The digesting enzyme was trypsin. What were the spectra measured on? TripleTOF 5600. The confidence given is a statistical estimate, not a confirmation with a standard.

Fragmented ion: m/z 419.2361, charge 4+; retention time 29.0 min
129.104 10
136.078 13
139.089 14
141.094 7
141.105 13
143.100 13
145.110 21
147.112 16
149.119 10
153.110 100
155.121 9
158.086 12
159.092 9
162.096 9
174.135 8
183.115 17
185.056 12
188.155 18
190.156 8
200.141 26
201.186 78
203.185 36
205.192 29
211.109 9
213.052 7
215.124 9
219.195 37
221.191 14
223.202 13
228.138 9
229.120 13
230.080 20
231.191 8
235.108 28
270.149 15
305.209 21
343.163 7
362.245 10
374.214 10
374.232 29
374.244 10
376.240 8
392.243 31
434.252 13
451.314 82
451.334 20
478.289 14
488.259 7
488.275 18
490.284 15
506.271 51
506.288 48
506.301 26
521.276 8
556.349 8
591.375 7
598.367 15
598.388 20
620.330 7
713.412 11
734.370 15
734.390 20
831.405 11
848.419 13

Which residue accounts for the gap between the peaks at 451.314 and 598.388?
The separation is 147.074, consistent with phenylalanine (F) at residue mass 147.068.

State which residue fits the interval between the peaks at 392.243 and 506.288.
The two peaks differ by 114.045; this matches asparagine (N), residue mass 114.043.

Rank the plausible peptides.
[iTRAQ8plex]-SNLDNIDFK[iTRAQ8plex] (near certain, 99%)

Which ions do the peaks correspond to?
305.209,cleaved tag
343.163,int. NLD
392.243,b1
451.314,y1
478.289,a2
488.275,b2-H2O
506.288,b2
591.375,a3
598.388,y2
713.412,y3
734.390,b4
831.405,b5-NH3

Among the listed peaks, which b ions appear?
b1, b2 and b4.

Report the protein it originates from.
Adenylosuccinate lyase (ADSL, A0ABI8ADP7), residues 73 to 81.